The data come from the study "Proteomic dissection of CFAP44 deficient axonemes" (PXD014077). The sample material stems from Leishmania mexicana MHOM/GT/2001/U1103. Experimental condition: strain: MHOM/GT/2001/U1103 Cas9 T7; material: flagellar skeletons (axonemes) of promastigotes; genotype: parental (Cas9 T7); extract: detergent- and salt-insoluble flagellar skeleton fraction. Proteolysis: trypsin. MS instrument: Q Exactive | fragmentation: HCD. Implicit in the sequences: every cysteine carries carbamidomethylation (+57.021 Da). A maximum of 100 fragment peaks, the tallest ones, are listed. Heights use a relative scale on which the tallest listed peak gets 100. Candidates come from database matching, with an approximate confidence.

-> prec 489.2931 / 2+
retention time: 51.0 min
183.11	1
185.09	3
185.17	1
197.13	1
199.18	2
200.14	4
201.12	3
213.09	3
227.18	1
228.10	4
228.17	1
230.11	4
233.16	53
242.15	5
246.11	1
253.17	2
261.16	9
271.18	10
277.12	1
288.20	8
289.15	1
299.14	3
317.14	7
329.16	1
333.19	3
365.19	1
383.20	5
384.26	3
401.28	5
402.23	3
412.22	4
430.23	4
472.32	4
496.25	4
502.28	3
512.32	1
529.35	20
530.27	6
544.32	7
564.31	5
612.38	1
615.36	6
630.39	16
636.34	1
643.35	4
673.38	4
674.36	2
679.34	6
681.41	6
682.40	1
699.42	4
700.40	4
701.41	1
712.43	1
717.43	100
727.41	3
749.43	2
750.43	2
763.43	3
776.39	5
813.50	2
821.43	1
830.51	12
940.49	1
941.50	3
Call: FLSTGALLR, firm
Chemical formula: C45H76N12O12
Theoretical neutral mass: 976.5706 Da
Matched intensity: 69%
Bond coverage: 7 of 8
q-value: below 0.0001
Measured neutral mass: 976.572 Da
Peak identities:
m/z 288.20: y2
m/z 401.28: y3
m/z 472.32: y4
m/z 529.35: y5
m/z 630.39: y6
m/z 717.43: y7
m/z 830.51: y8
m/z 261.16: b2
m/z 271.18: y2-NH3
m/z 384.26: y3-NH3
m/z 512.32: y5-NH3
m/z 612.38: y6-H2O
m/z 699.42: y7-H2O
m/z 700.40: y7-NH3
m/z 233.16: a2
m/z 183.11: internal-LS-H2O
m/z 199.18: internal-LL-CO
m/z 201.12: internal-LS
m/z 227.18: internal-LL
m/z 228.10: internal-STG-H2O
m/z 230.11: internal-TGA
m/z 242.15: internal-GAL
m/z 246.11: internal-STG
m/z 317.14: internal-STGA